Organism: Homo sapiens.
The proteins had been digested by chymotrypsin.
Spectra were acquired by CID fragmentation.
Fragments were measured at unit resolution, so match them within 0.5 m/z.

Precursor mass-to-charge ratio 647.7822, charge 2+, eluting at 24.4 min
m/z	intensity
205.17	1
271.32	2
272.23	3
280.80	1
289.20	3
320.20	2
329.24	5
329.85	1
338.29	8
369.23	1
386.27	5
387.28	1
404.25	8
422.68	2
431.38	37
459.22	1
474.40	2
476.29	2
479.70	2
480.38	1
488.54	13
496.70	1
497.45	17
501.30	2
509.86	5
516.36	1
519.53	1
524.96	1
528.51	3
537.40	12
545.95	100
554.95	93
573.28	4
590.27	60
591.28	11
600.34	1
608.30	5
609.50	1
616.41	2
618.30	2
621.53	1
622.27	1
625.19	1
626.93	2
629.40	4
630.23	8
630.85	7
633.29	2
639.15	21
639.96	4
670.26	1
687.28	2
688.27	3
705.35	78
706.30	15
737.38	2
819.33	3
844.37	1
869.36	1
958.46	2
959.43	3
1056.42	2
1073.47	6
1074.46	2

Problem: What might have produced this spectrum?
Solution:
1. GFNDRDNRDW | 99%

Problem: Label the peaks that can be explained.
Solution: {"705.35": "y5", "431.38": "y6++ +R", "819.33": "b7", "959.43": "y7-NH3", "488.54": "b8++ or y7++", "545.95": "y8++ or b9++", "590.27": "y4 or b5", "706.30": "y5 iso1"}